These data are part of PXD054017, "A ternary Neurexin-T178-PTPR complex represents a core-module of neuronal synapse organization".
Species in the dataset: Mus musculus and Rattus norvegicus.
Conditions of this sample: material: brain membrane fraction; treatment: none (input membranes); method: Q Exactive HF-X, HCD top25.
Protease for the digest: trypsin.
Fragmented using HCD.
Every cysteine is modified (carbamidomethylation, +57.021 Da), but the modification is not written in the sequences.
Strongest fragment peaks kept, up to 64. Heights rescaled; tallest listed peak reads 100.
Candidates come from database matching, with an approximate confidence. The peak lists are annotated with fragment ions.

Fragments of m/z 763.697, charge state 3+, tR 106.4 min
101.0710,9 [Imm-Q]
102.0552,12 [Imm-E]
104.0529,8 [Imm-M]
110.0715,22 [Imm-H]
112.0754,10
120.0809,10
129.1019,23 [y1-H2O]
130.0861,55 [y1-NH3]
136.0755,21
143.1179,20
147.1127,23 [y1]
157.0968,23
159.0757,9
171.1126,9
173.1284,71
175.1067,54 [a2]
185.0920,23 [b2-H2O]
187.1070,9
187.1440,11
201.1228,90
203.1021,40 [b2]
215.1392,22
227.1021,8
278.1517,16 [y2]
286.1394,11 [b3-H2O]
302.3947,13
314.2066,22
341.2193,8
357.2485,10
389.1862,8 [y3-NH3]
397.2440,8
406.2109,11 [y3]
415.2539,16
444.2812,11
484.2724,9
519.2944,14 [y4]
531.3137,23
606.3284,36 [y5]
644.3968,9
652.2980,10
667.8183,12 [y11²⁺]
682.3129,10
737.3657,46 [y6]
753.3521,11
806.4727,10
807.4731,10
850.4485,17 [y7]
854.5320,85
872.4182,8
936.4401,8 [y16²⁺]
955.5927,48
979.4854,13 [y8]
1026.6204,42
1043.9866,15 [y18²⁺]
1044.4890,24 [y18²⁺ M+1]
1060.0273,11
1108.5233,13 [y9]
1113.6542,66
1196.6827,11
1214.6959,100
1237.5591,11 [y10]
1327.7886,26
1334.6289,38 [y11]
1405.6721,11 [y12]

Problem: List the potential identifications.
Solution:
- TTTNDLTHAPEEEIMSLQMK (prob. 99%)
Looks chimeric with: SIITSATPLISSPLK [z=2] - 201.12 [b2], 314.21 [b3], 357.25 [y3], 415.25 [b4], 444.28 [y4], 531.31 [y5], 644.40 [y6], 854.53 [y8], 1026.62 [y10], 1113.65 [y11], 1214.70 [y12], 1327.79 [y13]